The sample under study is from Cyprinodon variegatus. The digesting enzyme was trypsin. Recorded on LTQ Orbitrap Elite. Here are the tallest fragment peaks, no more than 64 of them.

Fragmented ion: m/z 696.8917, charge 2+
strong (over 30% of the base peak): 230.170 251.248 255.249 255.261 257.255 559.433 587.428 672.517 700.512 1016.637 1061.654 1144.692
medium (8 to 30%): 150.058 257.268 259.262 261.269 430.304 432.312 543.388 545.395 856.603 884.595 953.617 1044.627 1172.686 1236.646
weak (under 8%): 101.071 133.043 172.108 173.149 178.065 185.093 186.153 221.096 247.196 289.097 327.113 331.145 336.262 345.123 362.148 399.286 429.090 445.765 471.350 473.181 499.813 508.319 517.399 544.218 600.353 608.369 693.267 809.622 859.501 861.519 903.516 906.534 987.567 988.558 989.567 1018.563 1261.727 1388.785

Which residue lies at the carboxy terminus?
M, that is, methionine.

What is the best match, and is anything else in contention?
(+229.16)-K(+229.16)LPSC(+57.02)QAM (secure, 99%)

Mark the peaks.
101.071: Imm-Q, 133.043: Imm-C(cam), 150.058: y1, 221.096: y2, 230.170: cleaved tag, 327.113: internal-PSC(+57.02)-H2O, 331.145: y3-H2O, 345.123: internal-PSC(+57.02), 473.181: internal-PSC(+57.02)Q, 544.218: internal-PSC(+57.02)QA, 559.433: a1, 587.428: b1, 672.517: a2, 693.267: y6, 700.512: b2, 856.603: a4, 884.595: b4, 1016.637: a5, 1044.627: b5, 1144.692: a6, 1172.686: b6